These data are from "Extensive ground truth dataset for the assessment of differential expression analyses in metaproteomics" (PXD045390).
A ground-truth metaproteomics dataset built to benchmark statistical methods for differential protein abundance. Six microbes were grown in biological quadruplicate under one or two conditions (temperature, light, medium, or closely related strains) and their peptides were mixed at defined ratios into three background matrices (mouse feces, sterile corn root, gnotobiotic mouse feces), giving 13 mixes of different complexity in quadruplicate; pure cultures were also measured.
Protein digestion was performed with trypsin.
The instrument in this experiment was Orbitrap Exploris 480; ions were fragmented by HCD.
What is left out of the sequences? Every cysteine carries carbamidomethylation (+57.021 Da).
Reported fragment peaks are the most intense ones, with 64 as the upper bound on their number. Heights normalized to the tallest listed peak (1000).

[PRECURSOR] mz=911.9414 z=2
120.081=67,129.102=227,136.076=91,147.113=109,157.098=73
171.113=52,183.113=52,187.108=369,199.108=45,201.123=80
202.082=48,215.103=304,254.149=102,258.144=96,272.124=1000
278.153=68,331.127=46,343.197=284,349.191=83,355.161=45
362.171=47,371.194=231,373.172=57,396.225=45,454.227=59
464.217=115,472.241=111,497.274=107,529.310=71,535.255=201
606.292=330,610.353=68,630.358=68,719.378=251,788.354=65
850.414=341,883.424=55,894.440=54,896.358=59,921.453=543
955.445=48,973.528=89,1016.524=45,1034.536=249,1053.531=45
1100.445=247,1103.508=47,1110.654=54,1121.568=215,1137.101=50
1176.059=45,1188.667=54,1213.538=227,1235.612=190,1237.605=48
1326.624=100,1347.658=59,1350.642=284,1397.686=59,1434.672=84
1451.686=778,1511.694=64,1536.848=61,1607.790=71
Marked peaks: 147.11 y1 +K | 278.15 y2 +M | 349.19 y3 +A | 464.22 y4 +D | 535.26 y5 +A | 606.29 y6 +A | 719.38 y7 +L | 850.41 y8 +M | 921.45 y9 +A | 1034.54 y10 +L | 1121.57 y11 +S | 1235.61 y12 +N | 1350.64 y13 +D | 1451.69 y14 +T | 1607.79 y16 +GV | 215.10 b2 +DV | 272.12 b3 +G | 371.19 b4 +V | 472.24 b5 +T | 1103.51 b11 | 129.10 y1-H2O | 1016.52 y10-H2O | 1434.67 y14-NH3 | 454.23 b5-H2O | 883.42 b9-H2O | 955.45 b10-NH3 | 187.11 a2 | 343.20 a4 | 157.10 internal-VG | 183.11 internal-VT-H2O | 201.12 internal-VT | 202.08 internal-NS | 258.14 internal-GVT | 331.13 internal-TDN | 373.17 internal-GVTD
Candidates, best first:
  DVGVTDNSLAMLAADAMK as its M+1 isotope (prob. 0.90)
Modified residues: none | Molecular formula: C75H128N20O28S2 | Explained intensity: 77% | Backbone bonds with an ion: 16 of 17 | Precursor neutral mass: 1821.868 Da (M+1 peak) | Order not fixed by the main ion series: D1-V2